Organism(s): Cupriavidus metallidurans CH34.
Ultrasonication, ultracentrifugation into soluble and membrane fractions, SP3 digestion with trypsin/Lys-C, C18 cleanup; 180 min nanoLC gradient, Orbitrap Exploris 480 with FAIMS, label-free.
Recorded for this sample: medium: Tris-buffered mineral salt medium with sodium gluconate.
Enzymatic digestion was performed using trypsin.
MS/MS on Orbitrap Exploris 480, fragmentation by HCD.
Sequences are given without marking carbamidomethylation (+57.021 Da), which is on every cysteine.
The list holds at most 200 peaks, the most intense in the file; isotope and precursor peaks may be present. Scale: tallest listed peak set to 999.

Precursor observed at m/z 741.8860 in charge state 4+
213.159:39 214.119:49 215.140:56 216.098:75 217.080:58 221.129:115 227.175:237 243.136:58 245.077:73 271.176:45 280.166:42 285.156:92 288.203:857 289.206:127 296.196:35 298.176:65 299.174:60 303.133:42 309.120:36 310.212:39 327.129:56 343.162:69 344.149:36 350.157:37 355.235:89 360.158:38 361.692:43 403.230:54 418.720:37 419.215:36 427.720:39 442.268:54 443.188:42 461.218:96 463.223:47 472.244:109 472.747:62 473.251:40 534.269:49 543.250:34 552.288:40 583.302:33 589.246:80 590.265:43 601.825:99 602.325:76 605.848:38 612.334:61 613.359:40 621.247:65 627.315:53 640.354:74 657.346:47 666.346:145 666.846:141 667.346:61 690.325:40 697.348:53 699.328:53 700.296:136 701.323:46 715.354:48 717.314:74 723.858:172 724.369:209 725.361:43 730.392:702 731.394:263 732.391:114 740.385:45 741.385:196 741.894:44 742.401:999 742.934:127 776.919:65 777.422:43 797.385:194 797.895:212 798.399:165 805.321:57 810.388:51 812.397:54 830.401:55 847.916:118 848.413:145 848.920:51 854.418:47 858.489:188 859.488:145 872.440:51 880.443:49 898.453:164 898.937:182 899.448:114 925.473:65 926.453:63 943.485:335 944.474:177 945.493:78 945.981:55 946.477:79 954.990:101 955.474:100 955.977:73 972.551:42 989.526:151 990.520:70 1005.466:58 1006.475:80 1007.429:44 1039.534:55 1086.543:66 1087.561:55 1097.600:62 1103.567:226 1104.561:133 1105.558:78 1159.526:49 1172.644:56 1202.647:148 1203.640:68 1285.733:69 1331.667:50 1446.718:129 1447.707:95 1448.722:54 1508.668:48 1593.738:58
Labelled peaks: 288.203 [y2 +LR]; 403.230 [y3 +D]; 534.269 [y4 +M]; 730.392 [y6 +PV]; 858.489 [y7 +K]; 989.526 [y8 +M]; 1103.567 [y9 +N]; 552.288 [y9++]; 1202.647 [y10 +V]; 601.825 [y10++]; 1331.667 [y11 +E]; 666.346 [y11++]; 1446.718 [y12 +N[Deamidated]]; 723.858 [y12++]; 797.385 [y13++ +F]; 847.916 [y14++ +T]; 898.453 [y15++ +T]; 954.990 [y16++ +L]; 227.175 [b2 +LI]; 355.235 [b3 +Q]; 442.268 [b4 +S]; 657.346 [b6 +QS]; 872.440 [b8 +TN]; 943.485 [b9 +A]; 271.176 [y2-NH3]; 1086.543 [y9-NH3]; 715.354 [y12-NH3++]; 945.981 [y16-H2O++]; 946.477 [y16-NH3++]; 925.473 [b9-H2O]; 926.453 [b9-NH3]; 1039.534 [b10-NH3]; 214.119 [internal-VN]; 215.140 [internal-LT]; 216.098 [internal-QS]; 217.080 [internal-N[Deamidated]E-CO]; 245.077 [internal-N[Deamidated]E]; 299.174 [internal-NAI]; 303.133 [internal-SQS]; 343.162 [internal-EVN]; 360.158 [internal-MDL]; 473.251 [internal-VNMK]; 289.206 [y2 isotope]; 602.325 [y10++ isotope]; 666.846 [y11++ isotope]; 667.346 [y11++ 2nd isotope]; 731.394 [y6 isotope]; 732.391 [y6 2nd isotope]; 848.413 [y14++ isotope]; 848.920 [y14++ 2nd isotope]; 859.488 [y7 isotope]; 1104.561 [y9 isotope]; 1105.558 [y9 2nd isotope]
Proposed peptide: LIQSQSTNAILTTFN[Deamidated]EVNMKPVMDLR
Probability: 0.99
Modifications: deamidation on N15
Molecular formula: C128H214N34O42S2
Theoretical neutral mass: 2963.5096 Da
Share of listed intensity explained: 52%
Backbone bonds with an ion: 20 of 25
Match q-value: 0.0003
Residues whose order the peaks leave open: Q5-S6, T7-N8, P21-V22, L25-R26